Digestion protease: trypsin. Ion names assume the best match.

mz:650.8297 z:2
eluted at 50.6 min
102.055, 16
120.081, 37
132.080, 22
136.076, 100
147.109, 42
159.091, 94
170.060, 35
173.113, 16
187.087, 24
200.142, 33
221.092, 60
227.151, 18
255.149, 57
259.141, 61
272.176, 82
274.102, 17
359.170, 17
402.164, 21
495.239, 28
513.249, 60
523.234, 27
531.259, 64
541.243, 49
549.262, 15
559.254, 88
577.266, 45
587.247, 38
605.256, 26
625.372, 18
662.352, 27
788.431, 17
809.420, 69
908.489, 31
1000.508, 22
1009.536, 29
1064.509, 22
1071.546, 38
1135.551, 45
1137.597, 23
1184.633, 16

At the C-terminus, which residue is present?
That is lysine (K).

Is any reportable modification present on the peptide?
The answer is no.

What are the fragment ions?
  102.055 imm E
  120.081 imm F
  136.076 imm Y
  159.091 imm W
  221.092 b2
  662.352 y5
  809.420 y6
  908.489 y7
  1009.536 y8
  1137.597 y10

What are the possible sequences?
1) YGATVFSWELK: very strong, 99%
Apparently also in the isolation window: WLSGEQLAEM(+15.99)YHELVK, charge 3, m/z 650.32; its peaks: y5 625.372, y6 788.431, y8 1064.509, y9 1135.551